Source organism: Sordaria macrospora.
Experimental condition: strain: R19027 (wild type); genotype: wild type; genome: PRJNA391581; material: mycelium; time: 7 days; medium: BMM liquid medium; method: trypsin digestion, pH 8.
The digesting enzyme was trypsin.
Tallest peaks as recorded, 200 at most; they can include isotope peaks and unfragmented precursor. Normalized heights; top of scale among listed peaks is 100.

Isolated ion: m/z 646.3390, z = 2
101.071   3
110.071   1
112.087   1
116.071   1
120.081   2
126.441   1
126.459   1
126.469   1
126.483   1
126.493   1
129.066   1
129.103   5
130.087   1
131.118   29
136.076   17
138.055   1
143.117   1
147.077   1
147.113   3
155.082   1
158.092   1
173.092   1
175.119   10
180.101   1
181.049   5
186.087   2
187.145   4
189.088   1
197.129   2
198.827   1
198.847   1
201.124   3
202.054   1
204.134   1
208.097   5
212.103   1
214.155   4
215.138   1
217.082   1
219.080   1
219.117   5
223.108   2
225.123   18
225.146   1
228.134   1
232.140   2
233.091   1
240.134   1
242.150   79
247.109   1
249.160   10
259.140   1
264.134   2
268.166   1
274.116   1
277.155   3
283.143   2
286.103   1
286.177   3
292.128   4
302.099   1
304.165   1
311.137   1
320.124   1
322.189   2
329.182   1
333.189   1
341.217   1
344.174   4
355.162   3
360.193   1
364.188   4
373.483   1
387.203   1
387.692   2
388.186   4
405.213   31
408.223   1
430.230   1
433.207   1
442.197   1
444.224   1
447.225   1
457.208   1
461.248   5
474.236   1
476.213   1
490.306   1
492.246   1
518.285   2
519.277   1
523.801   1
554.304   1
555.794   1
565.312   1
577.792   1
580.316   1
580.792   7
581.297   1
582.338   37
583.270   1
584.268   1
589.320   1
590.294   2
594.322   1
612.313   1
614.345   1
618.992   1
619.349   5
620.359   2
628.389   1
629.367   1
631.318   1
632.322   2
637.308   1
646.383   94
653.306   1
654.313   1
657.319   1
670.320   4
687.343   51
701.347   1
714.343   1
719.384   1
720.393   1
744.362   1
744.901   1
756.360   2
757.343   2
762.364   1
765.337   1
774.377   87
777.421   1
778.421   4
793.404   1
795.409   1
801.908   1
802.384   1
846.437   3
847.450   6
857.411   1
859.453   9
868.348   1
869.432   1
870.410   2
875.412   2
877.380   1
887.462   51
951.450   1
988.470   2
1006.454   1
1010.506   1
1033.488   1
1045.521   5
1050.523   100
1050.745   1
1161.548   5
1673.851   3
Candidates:
#1 LQYISPEQTGR: 0.99
Mods: none
Molecular formula: C56H90N16O19
Monoisotopic mass: 1290.6568 Da
Precursor mass error: +5.1 ppm
Intensity explained: 62%
Cleavages seen: 9 of 10
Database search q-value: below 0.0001
From protein: Protein kinase domain-containing protein (SMACR_02506, A0A8S8ZEL1)
Position in protein: 306-316
Taxon: Sordaria macrospora
Neutral mass: 1290.663 Da
Residues whose order the peaks leave open: L1-Q2
Assigned peaks: immonium Q 101.07, immonium R-NH3 112.09, immonium Y 136.08, y1-NH3+ 158.09, y1+ 175.12, int IS 201.12, a2+ 214.16, b2-NH3+ 225.12, y2+ 232.14, b2+ 242.15, int YI-CO 249.16, int QY-CO 264.13, int YI 277.16, int QY 292.13, y3+ 333.19, y6++ 344.17, int PEQ 355.16, int YIS 364.19, b3-H2O+ 387.20, y7++ 387.69, b3-NH3+ 388.19, b3+ 405.21, int SPEQ 442.20, y4-NH3+ 444.22, y4+ 461.25, int QYIS 492.25, y10-H2O++ 580.79, y10-H2O++ 13C 581.30, y5+ 590.29, y6-NH3+ 670.32, y6+ 687.34, y7-H2O+ 756.36, y7-NH3+ 757.34, y7+ 774.38, y8+ 887.46, y9-NH3+ 1033.49, y9+ 1050.52, y10-NH3+ 1161.55